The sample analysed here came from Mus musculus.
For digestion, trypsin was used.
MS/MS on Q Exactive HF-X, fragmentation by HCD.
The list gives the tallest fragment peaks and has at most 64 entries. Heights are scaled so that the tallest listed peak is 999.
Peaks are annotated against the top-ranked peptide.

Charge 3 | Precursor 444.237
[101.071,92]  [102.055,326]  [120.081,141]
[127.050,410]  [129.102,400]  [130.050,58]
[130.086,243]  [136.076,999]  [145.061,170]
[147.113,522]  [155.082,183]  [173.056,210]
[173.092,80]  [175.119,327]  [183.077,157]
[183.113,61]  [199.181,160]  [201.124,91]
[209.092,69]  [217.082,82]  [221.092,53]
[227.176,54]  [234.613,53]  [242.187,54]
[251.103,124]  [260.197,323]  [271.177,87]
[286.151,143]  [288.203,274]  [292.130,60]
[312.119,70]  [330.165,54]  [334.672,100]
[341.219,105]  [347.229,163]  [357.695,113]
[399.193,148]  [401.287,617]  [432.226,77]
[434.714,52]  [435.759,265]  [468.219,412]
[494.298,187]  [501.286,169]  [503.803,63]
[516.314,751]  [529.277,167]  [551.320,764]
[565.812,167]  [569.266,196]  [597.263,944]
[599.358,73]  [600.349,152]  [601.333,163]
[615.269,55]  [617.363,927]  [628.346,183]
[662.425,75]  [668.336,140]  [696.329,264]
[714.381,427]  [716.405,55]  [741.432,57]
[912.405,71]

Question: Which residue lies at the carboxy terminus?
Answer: Arginine, R.

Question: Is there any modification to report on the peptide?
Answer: No, there is none to report.

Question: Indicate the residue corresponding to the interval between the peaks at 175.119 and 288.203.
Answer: A gap of 113.084 fits leucine or isoleucine (L/I), residue mass 113.084.

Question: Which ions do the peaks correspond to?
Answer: 175.119 (y1 +R) | 288.203 (y2 +L) | 401.287 (y3 +L) | 516.314 (y4 +D) | 617.363 (y5 +T) | 501.286 (y8 2+ +REV) | 565.812 (y9 2+ +E) | 601.333 (y10 2+ +A) | 615.269 (b5) | 271.177 (y2-NH3) | 183.077 (b2-H2O) | 312.119 (b3-H2O) | 468.219 (b4-H2O) | 234.613 (b4-H2O 2+) | 597.263 (b5-H2O) | 696.329 (b6-H2O) | 399.193 (b7-H2O 2+) | 912.405 (b8-H2O) | 102.055 (a1) | 173.092 (a2) | 183.113 (internal VT-H2O) | 199.181 (internal LL-CO) | 201.124 (internal VT) | 217.082 (internal TD) | 227.176 (internal LL) | 286.151 (internal ER) | 330.165 (internal EVT)

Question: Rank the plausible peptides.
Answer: EAEREVTDLLR
Chance of being right: 99%

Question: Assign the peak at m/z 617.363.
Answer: What appears at m/z 617.363 is y5, namely the last 5 residues (TDLLR), charge 1+.